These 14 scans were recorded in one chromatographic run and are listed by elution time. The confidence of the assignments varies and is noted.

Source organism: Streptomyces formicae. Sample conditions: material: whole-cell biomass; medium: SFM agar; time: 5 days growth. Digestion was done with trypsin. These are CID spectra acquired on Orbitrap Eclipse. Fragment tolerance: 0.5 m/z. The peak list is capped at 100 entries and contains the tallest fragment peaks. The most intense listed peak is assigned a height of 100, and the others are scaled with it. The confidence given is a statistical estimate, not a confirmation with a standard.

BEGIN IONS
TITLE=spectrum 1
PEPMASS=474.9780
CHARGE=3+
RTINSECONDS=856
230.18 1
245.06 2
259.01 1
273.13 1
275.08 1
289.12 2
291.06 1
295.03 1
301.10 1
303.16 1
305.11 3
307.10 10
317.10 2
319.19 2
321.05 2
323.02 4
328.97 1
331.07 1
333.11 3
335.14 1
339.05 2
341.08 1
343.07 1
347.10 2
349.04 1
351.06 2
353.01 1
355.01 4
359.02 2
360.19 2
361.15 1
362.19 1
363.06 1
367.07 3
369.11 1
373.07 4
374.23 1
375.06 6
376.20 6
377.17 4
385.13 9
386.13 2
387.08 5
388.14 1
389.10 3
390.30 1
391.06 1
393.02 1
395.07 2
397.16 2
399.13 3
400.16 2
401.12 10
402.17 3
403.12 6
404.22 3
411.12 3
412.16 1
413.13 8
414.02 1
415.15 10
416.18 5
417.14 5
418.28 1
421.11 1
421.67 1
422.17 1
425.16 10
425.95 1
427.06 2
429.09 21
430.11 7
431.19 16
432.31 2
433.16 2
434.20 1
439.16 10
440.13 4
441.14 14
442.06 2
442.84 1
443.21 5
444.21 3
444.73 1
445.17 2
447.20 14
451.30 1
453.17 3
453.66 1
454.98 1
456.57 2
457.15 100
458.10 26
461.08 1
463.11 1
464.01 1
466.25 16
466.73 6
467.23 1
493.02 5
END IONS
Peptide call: unknown

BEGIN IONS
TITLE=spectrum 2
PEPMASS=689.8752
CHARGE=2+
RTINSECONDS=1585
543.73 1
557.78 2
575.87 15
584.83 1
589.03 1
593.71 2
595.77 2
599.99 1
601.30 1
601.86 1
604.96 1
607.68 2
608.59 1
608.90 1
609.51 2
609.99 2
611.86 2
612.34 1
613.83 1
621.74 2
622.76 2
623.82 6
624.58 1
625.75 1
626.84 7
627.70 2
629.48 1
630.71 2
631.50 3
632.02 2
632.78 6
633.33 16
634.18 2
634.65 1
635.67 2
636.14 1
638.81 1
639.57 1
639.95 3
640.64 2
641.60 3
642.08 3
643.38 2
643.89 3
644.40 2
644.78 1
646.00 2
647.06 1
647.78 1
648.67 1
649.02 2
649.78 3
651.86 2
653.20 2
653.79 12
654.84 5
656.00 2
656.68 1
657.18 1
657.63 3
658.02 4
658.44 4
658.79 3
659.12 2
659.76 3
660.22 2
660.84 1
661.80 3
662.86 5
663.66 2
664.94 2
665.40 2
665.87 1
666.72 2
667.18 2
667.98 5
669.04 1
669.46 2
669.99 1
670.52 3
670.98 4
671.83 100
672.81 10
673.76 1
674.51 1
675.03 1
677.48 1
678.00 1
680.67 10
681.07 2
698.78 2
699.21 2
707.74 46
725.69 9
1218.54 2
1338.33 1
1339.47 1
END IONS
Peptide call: unknown

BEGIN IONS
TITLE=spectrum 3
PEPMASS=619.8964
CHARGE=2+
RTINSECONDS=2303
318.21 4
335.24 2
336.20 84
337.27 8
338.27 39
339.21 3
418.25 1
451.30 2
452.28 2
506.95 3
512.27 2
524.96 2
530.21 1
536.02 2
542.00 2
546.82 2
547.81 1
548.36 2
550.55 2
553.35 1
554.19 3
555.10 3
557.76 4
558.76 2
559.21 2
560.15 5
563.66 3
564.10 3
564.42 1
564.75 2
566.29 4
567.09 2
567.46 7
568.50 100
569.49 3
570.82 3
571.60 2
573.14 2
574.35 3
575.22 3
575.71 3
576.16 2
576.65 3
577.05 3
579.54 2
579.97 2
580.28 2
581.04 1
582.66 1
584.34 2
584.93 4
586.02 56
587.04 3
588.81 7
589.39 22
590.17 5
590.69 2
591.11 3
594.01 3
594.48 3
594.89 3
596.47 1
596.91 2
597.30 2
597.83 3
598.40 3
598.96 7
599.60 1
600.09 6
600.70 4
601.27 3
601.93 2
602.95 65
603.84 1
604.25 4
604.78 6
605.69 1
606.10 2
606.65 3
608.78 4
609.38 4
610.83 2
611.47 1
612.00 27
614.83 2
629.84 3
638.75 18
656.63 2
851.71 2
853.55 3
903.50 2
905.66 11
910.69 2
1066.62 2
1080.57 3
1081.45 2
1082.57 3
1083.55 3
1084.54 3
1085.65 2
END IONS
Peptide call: unknown

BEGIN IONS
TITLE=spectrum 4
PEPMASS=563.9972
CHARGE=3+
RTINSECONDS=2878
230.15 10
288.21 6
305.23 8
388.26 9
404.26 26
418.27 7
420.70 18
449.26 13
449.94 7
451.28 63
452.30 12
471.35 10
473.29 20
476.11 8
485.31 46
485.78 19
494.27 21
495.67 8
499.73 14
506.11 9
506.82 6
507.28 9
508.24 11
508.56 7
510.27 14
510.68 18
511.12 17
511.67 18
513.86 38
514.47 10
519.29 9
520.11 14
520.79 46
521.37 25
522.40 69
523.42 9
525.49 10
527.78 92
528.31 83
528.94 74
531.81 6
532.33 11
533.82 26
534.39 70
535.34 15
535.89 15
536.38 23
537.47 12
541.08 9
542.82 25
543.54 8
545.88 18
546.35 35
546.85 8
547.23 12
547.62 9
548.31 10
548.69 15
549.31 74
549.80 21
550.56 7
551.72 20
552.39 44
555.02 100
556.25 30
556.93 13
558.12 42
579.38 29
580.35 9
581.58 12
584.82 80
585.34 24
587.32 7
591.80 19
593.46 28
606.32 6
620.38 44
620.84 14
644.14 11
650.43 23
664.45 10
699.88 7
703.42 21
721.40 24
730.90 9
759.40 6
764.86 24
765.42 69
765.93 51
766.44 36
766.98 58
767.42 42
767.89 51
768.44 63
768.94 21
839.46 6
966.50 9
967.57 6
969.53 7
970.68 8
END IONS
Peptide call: unknown

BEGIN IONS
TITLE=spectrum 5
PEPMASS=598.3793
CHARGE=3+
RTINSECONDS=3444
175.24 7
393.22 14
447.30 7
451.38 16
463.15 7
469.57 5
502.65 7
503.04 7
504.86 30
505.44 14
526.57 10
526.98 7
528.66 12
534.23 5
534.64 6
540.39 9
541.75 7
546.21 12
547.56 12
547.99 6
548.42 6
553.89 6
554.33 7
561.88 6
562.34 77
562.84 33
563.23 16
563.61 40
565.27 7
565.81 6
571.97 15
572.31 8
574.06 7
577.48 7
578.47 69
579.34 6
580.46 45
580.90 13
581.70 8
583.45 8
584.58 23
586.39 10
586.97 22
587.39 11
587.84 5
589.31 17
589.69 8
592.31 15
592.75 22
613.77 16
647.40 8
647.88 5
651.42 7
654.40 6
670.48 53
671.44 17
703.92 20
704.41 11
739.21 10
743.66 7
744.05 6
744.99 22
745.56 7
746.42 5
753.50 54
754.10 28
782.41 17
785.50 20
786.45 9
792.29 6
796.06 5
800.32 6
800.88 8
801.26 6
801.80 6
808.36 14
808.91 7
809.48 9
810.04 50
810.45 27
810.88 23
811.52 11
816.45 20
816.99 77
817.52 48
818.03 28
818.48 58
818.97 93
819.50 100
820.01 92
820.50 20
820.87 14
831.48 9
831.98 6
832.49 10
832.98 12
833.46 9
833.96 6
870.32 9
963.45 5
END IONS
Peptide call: [TMTpro]-K[TMTpro]RDDALVVIR
P(correct): 90%
Peak labels: y1 at 175.24 | y7 2+ at 393.22 | b3 2+ at 504.86 | y9 2+ at 528.66 | b4 2+ at 562.34 | b6 2+ at 654.40 | y6 at 670.48 | y6 M+1 at 671.44 | b7 2+ at 703.92 | b8 2+ at 753.50 | y7 at 785.50 | y7 M+1 at 786.45 | b9 2+ at 810.04

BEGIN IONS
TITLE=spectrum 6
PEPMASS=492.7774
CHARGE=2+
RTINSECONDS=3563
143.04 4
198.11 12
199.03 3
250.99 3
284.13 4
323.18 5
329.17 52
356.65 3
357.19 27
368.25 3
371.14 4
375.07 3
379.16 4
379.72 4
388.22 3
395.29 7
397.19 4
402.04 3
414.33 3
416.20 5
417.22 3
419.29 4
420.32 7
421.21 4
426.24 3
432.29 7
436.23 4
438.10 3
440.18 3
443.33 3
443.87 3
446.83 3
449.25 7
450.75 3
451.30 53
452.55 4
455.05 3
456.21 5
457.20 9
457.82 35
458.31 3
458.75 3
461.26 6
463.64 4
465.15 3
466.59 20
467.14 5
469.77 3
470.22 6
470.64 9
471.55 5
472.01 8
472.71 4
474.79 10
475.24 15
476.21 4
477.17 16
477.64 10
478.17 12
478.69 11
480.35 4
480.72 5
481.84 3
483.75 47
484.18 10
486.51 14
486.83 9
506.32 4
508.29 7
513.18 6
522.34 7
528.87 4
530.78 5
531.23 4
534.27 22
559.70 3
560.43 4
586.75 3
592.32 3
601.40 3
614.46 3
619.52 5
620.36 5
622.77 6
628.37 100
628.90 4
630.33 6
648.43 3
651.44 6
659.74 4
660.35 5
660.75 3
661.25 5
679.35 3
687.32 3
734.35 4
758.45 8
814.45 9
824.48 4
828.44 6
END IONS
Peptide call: not identified

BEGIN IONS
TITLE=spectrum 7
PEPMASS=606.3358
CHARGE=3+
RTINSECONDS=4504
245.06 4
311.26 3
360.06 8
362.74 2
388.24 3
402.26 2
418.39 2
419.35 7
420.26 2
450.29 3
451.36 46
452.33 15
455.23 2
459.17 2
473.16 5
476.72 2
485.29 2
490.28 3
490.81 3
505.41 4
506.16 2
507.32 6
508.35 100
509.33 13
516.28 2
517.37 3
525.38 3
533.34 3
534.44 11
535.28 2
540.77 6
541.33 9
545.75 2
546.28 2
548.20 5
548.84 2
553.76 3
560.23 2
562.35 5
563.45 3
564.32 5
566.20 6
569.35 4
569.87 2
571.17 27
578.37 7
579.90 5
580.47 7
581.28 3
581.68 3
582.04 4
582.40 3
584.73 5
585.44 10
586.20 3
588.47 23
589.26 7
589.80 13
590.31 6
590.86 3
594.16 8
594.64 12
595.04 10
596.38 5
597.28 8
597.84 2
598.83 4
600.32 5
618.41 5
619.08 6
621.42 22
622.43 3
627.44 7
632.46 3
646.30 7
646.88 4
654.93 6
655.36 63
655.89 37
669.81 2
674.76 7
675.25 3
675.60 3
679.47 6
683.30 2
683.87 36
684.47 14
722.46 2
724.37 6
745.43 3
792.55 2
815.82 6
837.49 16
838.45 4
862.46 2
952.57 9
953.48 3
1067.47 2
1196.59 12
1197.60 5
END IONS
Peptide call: not identified

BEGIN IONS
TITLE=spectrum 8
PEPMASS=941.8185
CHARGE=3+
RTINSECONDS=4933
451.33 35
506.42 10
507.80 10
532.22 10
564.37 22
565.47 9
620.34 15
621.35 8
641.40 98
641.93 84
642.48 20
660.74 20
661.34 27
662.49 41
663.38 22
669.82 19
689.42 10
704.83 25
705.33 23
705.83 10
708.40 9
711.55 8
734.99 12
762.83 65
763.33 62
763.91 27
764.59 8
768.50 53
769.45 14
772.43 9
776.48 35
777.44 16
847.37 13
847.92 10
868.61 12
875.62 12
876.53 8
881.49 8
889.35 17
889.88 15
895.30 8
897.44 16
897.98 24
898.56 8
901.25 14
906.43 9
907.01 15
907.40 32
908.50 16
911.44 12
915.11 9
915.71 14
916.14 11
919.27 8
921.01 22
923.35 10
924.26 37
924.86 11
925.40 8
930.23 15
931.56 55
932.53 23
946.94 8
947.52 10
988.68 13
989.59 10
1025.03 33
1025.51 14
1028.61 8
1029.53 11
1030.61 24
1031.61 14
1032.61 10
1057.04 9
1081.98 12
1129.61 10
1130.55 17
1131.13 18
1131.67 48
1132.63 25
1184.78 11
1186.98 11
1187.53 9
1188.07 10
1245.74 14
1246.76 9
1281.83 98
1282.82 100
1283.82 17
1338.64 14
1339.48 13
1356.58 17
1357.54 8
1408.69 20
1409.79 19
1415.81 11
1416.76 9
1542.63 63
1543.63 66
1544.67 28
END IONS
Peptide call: [TMTpro]-SNC[Carbamidomethyl]EGAC[Carbamidomethyl]ATTWPPVLVNPGGK[TMTpro]
P(correct): 98%
Peak labels: y1 at 451.33 | y10 2+ at 641.40 | y4 at 662.49 | y4 M+1 at 663.38 | b11-H2O 2+ at 762.83 | y5 at 776.48 | y5 M+1 at 777.44 | y6 at 875.62 | y6 M+1 at 876.53 | b6-NH3 at 906.43 | b6 at 923.35 | y7 at 988.68 | y7 M+1 at 989.59 | y9 at 1184.78 | y10 at 1281.83 | b10 at 1356.58 | b10 M+1 at 1357.54 | b11 at 1542.63 | b11 M+1 at 1543.63

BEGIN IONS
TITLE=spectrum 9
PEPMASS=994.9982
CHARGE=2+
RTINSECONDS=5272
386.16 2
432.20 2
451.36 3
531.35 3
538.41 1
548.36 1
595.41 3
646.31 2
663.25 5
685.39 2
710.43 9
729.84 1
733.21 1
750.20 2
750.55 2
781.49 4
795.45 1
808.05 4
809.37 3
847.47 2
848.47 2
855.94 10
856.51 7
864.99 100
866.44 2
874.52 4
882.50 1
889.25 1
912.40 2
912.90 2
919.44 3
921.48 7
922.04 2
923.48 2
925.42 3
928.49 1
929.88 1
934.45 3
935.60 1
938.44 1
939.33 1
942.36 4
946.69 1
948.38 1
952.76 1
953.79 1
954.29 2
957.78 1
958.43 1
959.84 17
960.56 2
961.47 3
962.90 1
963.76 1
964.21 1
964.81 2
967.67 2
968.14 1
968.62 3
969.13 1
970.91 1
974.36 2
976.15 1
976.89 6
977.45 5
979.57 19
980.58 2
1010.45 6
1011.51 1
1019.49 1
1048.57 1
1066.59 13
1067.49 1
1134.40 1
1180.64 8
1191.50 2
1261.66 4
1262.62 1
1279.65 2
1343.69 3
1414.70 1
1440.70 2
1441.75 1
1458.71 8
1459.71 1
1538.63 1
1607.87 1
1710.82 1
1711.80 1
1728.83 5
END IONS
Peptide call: no peptide assigned

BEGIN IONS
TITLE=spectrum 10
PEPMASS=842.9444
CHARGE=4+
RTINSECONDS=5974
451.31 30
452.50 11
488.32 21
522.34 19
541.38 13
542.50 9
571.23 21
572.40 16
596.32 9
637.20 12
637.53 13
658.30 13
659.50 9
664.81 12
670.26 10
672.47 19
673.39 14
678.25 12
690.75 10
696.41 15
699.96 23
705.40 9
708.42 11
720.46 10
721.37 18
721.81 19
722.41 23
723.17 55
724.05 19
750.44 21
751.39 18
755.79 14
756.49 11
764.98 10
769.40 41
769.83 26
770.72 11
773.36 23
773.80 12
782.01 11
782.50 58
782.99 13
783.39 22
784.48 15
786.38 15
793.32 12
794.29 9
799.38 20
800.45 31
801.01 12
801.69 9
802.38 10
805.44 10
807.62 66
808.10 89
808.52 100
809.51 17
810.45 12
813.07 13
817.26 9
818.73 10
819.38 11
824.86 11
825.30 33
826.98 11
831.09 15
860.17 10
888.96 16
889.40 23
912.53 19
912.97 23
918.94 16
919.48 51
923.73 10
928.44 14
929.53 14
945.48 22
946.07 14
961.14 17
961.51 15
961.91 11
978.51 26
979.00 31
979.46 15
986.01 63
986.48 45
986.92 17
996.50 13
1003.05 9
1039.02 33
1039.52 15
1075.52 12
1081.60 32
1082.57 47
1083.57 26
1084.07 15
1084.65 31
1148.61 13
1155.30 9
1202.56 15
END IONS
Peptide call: [TMTpro]-SPETAVHLVTLLEEM[Oxidation]PVQETADGIAELR
P(correct): 90%
Peak labels: y4 at 488.32 | y6 at 658.30 | y7 or y14 2+ at 773.36 | b6 at 889.40 | b14 2+ at 912.53 | y9 at 945.48 | b15 2+ at 986.01 | b17 2+ at 1084.07 | y11 at 1202.56

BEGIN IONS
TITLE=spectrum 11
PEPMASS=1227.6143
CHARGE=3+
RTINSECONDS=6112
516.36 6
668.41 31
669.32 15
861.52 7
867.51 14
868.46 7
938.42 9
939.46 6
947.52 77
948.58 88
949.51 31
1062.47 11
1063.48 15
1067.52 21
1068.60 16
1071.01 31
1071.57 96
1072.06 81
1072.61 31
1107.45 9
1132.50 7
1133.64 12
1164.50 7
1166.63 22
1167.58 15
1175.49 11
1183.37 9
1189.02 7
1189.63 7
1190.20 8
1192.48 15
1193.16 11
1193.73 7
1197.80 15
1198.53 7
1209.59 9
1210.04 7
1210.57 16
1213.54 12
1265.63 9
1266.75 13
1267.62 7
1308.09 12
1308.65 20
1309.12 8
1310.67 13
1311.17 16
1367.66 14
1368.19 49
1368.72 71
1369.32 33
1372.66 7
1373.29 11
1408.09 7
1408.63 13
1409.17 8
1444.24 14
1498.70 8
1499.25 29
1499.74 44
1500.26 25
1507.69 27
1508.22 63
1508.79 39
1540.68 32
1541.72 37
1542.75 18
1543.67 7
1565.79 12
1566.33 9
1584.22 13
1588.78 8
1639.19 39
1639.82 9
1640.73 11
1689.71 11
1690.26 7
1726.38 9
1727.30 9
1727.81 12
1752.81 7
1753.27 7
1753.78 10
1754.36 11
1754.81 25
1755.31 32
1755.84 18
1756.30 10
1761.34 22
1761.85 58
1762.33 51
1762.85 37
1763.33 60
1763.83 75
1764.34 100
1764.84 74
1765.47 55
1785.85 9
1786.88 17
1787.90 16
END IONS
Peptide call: [TMTpro]-TFDQAAEVVC[Carbamidomethyl]DAAGRPTGLLLEDAAC[Carbamidomethyl]ELVER
P(correct): 99%
Peak labels: y4 at 516.36 | b3 at 668.41 | b3 M+1 at 669.32 | b5 at 867.51 | b5 M+1 at 868.46 | b6 at 938.42 | b6 M+1 at 939.46 | y8 at 947.52 | b15 2+ at 948.58 | y9 at 1062.47 | b7 at 1067.52 | b7 M+1 at 1068.60 | y20 2+ at 1071.01 | b19 2+ at 1132.50 | b8 at 1166.63 | b8 M+1 at 1167.58 | b20 2+ at 1189.02 | b9 at 1265.63 | y24 2+ at 1308.09 | b22 2+ at 1310.67 | b23 2+ at 1367.66 | y25 2+ at 1372.66 | y26 2+ at 1408.09 | b10-NH3 at 1408.63 | y28 2+ at 1507.69 | b11 at 1540.68 | b11 M+1 at 1541.72 | b28 2+ at 1639.82 | b29 2+ at 1689.71 | b30 2+ at 1753.78 | y16 at 1785.85

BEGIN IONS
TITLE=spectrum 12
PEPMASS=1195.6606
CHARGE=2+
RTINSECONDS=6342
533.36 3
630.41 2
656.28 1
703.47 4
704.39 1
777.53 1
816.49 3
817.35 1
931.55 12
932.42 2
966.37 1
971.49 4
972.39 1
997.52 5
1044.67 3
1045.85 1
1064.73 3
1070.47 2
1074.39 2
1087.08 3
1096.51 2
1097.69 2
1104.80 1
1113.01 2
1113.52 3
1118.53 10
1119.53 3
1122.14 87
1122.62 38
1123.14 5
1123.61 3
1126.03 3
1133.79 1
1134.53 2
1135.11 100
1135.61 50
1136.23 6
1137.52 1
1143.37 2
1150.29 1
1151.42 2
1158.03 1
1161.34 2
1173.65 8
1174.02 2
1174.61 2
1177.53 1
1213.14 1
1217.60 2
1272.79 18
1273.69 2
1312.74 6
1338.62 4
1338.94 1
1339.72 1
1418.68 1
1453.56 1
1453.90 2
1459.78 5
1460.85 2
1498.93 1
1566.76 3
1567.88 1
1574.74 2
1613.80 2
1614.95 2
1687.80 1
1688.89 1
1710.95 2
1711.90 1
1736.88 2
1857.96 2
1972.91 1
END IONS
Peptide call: not identified

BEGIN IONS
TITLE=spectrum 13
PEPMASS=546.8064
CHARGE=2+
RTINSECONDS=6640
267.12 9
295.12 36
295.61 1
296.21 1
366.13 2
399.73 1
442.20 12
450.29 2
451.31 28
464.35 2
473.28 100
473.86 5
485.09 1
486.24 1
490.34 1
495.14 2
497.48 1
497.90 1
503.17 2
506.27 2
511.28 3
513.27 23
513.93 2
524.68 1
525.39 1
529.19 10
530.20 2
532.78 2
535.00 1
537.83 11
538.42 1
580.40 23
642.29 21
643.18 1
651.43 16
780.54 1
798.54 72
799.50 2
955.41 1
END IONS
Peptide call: no reliable match

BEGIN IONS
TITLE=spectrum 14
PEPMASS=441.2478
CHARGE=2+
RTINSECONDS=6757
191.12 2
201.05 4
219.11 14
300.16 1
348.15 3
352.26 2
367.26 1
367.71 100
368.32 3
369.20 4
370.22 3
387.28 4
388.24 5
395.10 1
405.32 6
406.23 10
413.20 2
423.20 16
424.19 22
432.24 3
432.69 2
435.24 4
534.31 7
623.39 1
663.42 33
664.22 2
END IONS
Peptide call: [Acetyl]-TGFVFLR
P(correct): 55%
Not ruled out: another sequence or form (45%)
Peak labels: b2 at 201.05 | b3 at 348.15 | prec-H2O 2+ at 432.24 | y3 at 435.24 | y4 at 534.31